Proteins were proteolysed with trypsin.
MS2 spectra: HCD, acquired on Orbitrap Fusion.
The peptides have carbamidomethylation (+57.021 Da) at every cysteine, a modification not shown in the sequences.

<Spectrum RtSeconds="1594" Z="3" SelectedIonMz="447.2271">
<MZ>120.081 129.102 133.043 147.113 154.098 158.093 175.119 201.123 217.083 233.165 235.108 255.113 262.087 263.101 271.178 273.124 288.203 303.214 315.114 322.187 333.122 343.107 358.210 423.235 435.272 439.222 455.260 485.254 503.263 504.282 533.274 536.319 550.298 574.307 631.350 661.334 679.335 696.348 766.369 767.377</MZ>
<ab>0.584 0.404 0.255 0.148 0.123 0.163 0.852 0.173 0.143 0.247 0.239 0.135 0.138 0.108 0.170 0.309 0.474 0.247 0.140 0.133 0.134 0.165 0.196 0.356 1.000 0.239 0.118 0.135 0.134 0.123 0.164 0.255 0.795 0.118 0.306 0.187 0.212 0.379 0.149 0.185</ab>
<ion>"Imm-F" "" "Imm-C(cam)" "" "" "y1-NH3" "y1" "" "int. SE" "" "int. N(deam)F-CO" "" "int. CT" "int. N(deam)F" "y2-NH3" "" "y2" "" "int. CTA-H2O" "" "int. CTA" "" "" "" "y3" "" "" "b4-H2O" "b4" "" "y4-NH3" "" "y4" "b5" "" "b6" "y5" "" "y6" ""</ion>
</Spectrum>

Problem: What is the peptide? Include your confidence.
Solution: KICTASEN(deam)FLR [high]

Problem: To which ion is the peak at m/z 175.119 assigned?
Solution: m/z 175.119 is assigned as y1, that is, the last residue (R), charge 1+.